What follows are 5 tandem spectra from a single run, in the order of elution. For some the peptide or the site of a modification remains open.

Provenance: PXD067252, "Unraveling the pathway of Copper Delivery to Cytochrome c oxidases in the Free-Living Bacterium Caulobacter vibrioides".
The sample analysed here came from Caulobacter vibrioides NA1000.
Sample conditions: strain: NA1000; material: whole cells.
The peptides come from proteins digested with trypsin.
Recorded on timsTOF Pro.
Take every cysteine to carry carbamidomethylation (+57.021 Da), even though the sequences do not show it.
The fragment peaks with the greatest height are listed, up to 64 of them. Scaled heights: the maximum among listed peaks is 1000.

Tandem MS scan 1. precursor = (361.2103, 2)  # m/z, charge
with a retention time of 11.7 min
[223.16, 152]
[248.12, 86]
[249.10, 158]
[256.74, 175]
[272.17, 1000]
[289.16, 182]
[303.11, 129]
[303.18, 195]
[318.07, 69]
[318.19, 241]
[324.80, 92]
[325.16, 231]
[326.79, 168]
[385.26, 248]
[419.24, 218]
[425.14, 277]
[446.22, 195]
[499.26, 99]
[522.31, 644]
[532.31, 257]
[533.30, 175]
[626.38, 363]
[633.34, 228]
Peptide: LAHAGPR
Match probability: 60%
Explained peaks: 272.17 -> y2

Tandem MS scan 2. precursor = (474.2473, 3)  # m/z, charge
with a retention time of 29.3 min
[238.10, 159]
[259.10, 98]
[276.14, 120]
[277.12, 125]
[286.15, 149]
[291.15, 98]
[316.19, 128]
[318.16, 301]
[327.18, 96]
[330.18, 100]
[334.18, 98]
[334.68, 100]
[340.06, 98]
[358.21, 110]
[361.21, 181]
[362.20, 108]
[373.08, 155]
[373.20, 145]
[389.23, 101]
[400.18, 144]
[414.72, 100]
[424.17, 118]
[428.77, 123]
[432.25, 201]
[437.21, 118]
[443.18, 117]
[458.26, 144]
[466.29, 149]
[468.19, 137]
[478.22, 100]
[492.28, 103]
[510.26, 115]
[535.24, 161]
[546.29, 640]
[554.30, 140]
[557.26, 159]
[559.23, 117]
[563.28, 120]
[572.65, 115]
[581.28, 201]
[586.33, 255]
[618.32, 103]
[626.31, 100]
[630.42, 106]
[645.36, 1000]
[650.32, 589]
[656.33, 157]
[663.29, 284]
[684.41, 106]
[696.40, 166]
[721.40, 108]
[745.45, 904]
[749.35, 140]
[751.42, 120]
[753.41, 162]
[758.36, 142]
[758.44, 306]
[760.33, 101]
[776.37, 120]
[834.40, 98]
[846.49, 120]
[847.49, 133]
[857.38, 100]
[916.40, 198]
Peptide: M[Oxidation]KNSWLVNADVK
Match probability: 99%
Mass error: +1.4 ppm; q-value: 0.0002
Explained peaks: 361.21 -> y3; 432.25 -> y4; 546.29 -> y5; 645.36 -> y6; 758.44 -> y7; 276.14 -> b2; 663.29 -> b5; 776.37 -> b6; 758.36 -> b6-H2O; 330.18 -> int(KNS); 400.18 -> int(VNAD)

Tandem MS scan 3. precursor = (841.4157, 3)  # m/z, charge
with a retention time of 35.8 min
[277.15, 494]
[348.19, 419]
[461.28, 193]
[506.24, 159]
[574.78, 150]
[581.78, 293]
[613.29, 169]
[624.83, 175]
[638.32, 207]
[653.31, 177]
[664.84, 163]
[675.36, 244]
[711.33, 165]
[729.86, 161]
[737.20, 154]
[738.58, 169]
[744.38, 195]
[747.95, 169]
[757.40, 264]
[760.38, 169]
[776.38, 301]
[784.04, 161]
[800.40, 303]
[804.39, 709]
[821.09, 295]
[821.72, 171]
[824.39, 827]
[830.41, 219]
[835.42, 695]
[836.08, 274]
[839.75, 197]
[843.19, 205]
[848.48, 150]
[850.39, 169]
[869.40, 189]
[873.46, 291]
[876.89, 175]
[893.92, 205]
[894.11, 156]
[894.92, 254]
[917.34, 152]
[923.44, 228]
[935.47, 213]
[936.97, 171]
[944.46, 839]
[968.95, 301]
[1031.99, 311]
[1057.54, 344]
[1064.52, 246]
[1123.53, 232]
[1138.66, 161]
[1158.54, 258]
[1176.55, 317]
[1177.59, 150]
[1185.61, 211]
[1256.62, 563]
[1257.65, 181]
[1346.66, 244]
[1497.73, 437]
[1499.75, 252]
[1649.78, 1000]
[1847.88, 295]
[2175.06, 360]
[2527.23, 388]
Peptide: IYALQFHPEVYHTVNGPAM[Oxidation]YR
Match probability: 90%
Mass error: +1.6 ppm; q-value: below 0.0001
Explained peaks: 653.31 -> y5; 824.39 -> y7; 923.44 -> y8; 1649.78 -> y14; 893.92 -> y15^2; 2175.06 -> y18; 1123.53 -> y19^2; 277.15 -> b2; 348.19 -> b3; 461.28 -> b4; 873.46 -> b7; 800.40 -> b13^2; 935.47 -> b16^2; 835.42 -> precursor-H2O^3

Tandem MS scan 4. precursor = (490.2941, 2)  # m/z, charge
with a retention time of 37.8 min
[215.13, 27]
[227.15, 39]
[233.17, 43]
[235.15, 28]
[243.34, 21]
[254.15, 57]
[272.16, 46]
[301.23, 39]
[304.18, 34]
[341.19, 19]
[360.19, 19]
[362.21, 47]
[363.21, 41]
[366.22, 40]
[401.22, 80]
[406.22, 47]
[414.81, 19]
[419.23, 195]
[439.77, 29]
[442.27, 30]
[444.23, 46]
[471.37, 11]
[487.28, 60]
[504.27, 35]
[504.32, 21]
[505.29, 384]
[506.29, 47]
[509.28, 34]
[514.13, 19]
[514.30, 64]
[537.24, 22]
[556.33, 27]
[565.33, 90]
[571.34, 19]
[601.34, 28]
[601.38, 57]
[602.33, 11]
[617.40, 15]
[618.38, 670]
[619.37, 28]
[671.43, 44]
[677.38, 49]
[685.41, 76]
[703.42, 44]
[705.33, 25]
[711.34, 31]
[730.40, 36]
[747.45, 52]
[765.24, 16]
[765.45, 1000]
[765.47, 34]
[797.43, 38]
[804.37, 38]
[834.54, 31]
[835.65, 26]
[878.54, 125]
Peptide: TLFLGTLSK
Match probability: 99%
Mass error: -1.4 ppm; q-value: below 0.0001
Explained peaks: 505.29 -> y5; 618.38 -> y6; 765.45 -> y7; 878.54 -> y8; 439.77 -> y8^2; 362.21 -> b3; 487.28 -> y5-H2O; 747.45 -> y7-H2O; 514.30 -> b5-H2O; 272.16 -> int(LGT)

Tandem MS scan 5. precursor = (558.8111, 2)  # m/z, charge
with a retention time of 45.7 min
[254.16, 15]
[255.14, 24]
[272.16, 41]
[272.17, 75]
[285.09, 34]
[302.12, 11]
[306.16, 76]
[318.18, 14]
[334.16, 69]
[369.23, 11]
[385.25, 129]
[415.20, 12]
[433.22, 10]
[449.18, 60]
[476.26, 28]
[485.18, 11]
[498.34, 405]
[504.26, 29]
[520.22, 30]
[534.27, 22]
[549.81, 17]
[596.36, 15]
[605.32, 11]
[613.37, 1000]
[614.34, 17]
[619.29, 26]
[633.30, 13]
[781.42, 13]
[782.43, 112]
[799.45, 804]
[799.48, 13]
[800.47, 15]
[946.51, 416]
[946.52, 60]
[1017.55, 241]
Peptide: VAFWDLLPR
Match probability: 99%
Mass error: -4.6 ppm; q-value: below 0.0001
Explained peaks: 272.17 -> y2; 385.25 -> y3; 498.34 -> y4; 613.37 -> y5; 799.45 -> y6; 946.51 -> y7; 1017.55 -> y8; 318.18 -> b3; 504.26 -> b4; 619.29 -> b5; 254.16 -> y2-H2O; 255.14 -> y2-NH3; 782.43 -> y6-NH3; 476.26 -> a4; 549.81 -> precursor-H2O^2; 306.16 -> int(FW-CO); 334.16 -> int(FW); 415.20 -> int(WDL); 449.18 -> int(FWD); 520.22 -> int(AFWD)